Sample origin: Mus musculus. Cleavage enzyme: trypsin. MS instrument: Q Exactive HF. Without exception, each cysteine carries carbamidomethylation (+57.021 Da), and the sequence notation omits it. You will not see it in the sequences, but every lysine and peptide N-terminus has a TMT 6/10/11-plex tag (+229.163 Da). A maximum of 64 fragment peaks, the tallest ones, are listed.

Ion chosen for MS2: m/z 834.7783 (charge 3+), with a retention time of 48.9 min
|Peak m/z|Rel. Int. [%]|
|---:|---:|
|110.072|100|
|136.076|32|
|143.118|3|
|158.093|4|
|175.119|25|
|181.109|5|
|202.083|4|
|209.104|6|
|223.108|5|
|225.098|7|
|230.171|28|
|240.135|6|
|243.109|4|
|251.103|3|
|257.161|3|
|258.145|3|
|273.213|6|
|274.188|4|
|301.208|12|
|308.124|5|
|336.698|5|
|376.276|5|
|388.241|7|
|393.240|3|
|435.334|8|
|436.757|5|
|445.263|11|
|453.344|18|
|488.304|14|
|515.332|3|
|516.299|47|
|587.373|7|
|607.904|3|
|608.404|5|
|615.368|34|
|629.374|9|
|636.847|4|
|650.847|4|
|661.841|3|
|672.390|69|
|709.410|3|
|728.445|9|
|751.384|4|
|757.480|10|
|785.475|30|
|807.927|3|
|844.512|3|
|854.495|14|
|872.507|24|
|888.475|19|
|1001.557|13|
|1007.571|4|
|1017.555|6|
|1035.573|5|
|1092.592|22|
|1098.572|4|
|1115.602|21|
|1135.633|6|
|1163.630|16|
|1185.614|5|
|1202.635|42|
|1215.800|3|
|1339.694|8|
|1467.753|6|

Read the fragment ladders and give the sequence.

The precursor at m/z 834.7783, charge 3+, has a neutral mass of 2501.313 Da.

y ladder from the C-terminus, baseline water + proton = 19.018:
y1 175.119: +156.101 = R
y2 274.188: +99.069 = V
y4 515.332: +241.144 = tentatively L/I + Q, order unknown
y5 629.374: +114.042 = N
y6 728.445: +99.071 = V
y7 888.475: +160.030 = C(+57.02)
y8 1001.557: +113.082 = L/I
y9 1115.602: +114.045 = N
y10 1202.635: +87.033 = S
y11 1339.694: +137.059 = H
y(n) 1467.753: +128.059 = tentatively Q, or A + G, order unknown
From: last y ion; to: whole peptide (MH+); difference: 1034.57 = an unassigned stretch

The b series goes from the N-terminus, and its starting value is a proton (1.007):
b1 301.208: +300.201 = A with the terminal +229.16
b2 388.241: +87.033 = S
b3 445.263: +57.022 = G
b4 516.299: +71.036 = A
b5 615.368: +99.069 = V
b6 672.390: +57.022 = G
b7 785.475: +113.085 = L/I
b8 872.507: +87.032 = S
b9 1035.573: +163.066 = Y
b10 1092.592: +57.019 = G
b11 1163.630: +71.038 = A

Partial sequence: ASGAVGLSYGAHSNLCVN[241.144]VR. L = Leu or Ile.

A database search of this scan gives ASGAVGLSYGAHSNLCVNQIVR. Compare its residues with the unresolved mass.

241.144 Da is QI, whose residues add up to 241.143.
Total: 2501.301 Da calculated, 2501.313 Da from the precursor.

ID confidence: very high, 99%
Ion assignments: 110.072 is immonium H, 672.390 is b(6), 516.299 is b(4), 1202.635 is y(10), 615.368 is b(5), 136.076 is immonium Y, 785.475 is b(7), 230.171 is intact tag, 175.119 is y(1), 872.507 is b(8), 1092.592 is b(10), 1115.602 is y(9), 888.475 is y(7), 1163.630 is b(11), 854.495 is b(8)-H2O, 488.304 is a(4), 1001.557 is y(8), 301.208 is b(1), 445.263 is b(3), 757.480 is a(7), 629.374 is y(5), 728.445 is y(6), 1339.694 is y(11), 225.098 is internal HS, 587.373 is a(5), 388.241 is b(2), 209.104 is internal AH, 1017.555 is b(9)-H2O, 240.135 is internal GLS-H2O, 1135.633 is a(11), 1467.753 is y(13), 273.213 is a(1), 223.108 is internal SY-CO, 1035.573 is b(9), 308.124 is internal SYG, 181.109 is internal AH-CO, 1185.614 is y(10)-NH3, 1007.571 is a(9), 650.847 is b(12) 2+, 243.109 is internal NQ, 274.188 is y(2), 1098.572 is y(9)-NH3, 158.093 is y(1)-NH3, 202.083 is internal SN, 751.384 is b(14) 2+, 258.145 is internal GLS, 807.927 is b(15) 2+, 515.332 is y(4), 661.841 is y(11)-NH3 2+, 251.103 is internal SY, 257.161 is y(2)-NH3, 844.512 is a(8)